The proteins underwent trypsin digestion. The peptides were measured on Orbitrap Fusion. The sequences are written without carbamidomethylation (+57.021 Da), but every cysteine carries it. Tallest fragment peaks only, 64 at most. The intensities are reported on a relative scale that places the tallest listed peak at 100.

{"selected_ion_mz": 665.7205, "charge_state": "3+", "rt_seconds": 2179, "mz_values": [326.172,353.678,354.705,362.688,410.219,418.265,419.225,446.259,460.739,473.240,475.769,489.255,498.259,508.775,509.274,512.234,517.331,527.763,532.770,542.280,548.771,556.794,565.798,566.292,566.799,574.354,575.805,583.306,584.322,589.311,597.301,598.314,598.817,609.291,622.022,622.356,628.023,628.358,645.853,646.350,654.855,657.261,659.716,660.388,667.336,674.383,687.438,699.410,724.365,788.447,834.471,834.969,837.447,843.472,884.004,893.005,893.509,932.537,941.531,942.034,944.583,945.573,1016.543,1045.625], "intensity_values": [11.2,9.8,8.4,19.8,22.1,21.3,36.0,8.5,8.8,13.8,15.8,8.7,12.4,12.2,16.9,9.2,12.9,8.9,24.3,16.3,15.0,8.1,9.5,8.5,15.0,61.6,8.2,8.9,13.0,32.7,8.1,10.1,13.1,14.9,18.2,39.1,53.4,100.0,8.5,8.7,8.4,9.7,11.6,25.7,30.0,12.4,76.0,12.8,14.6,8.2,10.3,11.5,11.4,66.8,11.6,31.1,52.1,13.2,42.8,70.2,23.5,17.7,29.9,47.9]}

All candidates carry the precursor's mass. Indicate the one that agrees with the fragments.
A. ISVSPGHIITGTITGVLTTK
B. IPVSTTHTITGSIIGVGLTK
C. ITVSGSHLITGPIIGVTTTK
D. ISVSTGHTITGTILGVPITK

Answer: B, IPVSTTHTITGSIIGVGLTK. Matched fragment ions of the b and y series: 1 for A, 14 for B, 1 for C and 1 for D.

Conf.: 0.99
Peak identities: y4 418.265 | y5 517.331 | y6 574.354 | y7 687.438 | y10 944.583 | y11 1045.625 | y17²⁺ 843.472 | y18²⁺ 893.005 | y19²⁺ 941.531 | y19³⁺ 628.023 | b8 837.447 | b8²⁺ 419.225 | b9²⁺ 475.769 | b12²⁺ 598.314 | b13²⁺ 654.855 | y17-H2O²⁺ 834.471 | y17-NH3²⁺ 834.969 | y18-H2O²⁺ 884.004 | b8-H2O²⁺ 410.219 | b12-H2O²⁺ 589.311 | b13-H2O²⁺ 645.853 | precursor-H2O³⁺ 659.716 | b12²⁺ 13C 598.817 | y19³⁺ 13C 628.358 | b13-H2O²⁺ 13C 646.350 | y18²⁺ 13C 893.509 | y19²⁺ 13C 942.034